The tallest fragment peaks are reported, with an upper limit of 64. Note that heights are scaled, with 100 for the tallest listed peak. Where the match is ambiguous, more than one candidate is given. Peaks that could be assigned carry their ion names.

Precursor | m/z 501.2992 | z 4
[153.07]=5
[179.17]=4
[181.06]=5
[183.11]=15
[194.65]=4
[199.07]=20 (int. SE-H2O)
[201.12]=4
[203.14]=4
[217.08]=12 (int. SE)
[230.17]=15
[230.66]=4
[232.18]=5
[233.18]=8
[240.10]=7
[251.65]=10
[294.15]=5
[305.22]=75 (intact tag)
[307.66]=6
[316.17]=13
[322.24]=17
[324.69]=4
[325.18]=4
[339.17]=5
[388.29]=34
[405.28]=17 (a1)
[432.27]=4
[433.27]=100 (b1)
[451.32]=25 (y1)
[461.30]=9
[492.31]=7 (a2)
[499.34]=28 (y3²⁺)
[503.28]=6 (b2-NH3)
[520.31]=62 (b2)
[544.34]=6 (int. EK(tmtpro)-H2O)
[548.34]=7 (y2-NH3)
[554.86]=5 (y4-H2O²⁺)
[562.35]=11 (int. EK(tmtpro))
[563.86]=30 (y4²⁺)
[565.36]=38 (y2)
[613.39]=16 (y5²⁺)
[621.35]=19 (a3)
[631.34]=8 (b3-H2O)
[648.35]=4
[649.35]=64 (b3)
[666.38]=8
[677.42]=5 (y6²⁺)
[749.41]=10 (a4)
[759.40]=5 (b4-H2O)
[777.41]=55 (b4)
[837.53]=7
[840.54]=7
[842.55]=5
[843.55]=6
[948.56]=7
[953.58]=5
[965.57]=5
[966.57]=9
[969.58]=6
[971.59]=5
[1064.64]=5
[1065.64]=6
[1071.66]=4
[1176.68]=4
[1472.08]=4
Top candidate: (tmtpro)-QSEQVEK(tmtpro)NK(tmtpro)
Reliability: 99%
Modifications: a TMTpro tag on the N-terminus, a TMTpro tag on K7 and a TMTpro tag on K9
Molecular formula: C68[13C]21H151N17[15N]6O27
Calculated mass: 2001.1676 Da
Intensity explained: 69%
Backbone bonds with an ion: 8 of 8
Protein: Clathrin light chain B (Cltb, Q6IRU5)
Taxon: Mus musculus
Observed mass: 2001.168 Da
Stretches of unproven order: none

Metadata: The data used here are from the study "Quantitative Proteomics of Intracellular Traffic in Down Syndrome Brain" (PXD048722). The sample under study is from Mus musculus. Cortex synaptic (Triton-insoluble) fraction; urea/thiourea extraction, barocycler trypsin digestion, TMTpro 16plex labelling, high-pH reversed-phase fractionation with concatenation; nanoLC C18 on Orbitrap Eclipse with FAIMS (CV -45/-60/-75), HCD MS2. Experimental condition: strain: Ts65Dn x B6C3F1 offspring; material: cerebral cortex synaptic fraction; extract: Triton-insoluble synaptic fraction. The digesting enzyme was trypsin.